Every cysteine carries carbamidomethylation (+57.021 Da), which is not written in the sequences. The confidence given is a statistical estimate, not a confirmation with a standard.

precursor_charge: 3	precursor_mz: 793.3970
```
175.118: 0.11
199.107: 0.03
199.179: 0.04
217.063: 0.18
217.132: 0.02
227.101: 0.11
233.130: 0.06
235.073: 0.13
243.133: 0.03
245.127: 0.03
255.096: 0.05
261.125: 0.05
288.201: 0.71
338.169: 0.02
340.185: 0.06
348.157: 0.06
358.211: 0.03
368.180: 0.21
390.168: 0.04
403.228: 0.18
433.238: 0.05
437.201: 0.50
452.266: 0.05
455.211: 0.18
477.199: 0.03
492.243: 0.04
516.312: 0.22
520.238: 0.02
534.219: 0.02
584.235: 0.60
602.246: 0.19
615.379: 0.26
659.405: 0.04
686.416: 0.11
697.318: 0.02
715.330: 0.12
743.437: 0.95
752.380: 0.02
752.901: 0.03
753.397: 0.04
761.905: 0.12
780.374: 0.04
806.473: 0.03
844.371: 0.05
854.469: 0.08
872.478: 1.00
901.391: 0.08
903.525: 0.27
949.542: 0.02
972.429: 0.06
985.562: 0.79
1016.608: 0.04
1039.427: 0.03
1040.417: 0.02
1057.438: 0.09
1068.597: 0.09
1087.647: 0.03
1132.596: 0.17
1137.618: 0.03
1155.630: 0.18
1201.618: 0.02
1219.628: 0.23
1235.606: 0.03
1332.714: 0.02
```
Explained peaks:
- y4, 433.238
- y6, 659.405
- y7, 806.473
- y8, 903.525
- y8²⁺, 452.266
- y9, 1016.608
- y10, 1087.647
- b11, 1057.438
- b11-H2O, 1039.427
- b11-NH3, 1040.417
First choice: GGLENEDADGVYAALPFLIANTK, fairly high, 90%
Theoretical neutral mass: 2377.1802 Da
Precursor error: -4.6 ppm
Precursor neutral mass: 2377.169 Da

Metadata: Digestion enzyme: trypsin. Which instrument and fragmentation? Orbitrap Fusion Lumos and HCD.